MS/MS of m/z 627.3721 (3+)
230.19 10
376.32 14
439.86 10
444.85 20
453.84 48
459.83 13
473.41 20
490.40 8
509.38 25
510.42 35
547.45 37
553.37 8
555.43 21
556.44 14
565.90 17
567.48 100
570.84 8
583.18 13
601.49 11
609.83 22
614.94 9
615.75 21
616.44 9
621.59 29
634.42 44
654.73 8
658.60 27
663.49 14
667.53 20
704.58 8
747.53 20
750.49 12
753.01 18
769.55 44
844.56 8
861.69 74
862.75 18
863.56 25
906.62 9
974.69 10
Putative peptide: [TMT6plex]-LPN[Deamidated]LTHLNLSGNK[TMT6plex], very likely
Error: +0.6 ppm
Matched intensity: 75%
Bond coverage: 8 of 12
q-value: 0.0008
Order not fixed by the main ion series: L1-N3, L4-H6
Ion assignments:
376.32  y1+
444.85  b6-H2O++
453.84  b6++
473.41  y2-NH3+
490.40  y2+
510.42  b7++
547.45  y3+
555.43  b3+
567.48  b8++
614.94  b9-H2O++
616.44  y4-H2O+
621.59  precursor-H2O+++
634.42  y4+
654.73  y10-H2O++
658.60  b10-H2O++
663.49  y10++
667.53  b10++
747.53  y5+
753.01  b12++
769.55  b5+ or y12++
844.56  y6-NH3+
861.69  y6+
862.75  y6+ M+1
906.62  b6+
974.69  y7+

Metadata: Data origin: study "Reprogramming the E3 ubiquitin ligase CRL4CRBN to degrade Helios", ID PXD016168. Species: Homo sapiens. The sample: run type: fraction series; strain: Jurkat; material: cells; health: T-cell acute lymphoblastic leukemia cell line; time: 4 hours; tmt channels: vehicle (DMSO) x3, ALV1 1 µM, ALV2 1 µM; fraction: 16. Proteolysis: trypsin. The mass spectrometer used was Orbitrap Fusion Lumos, with CID as the fragmentation method. MS2 resolution: low (0.5 m/z tolerance).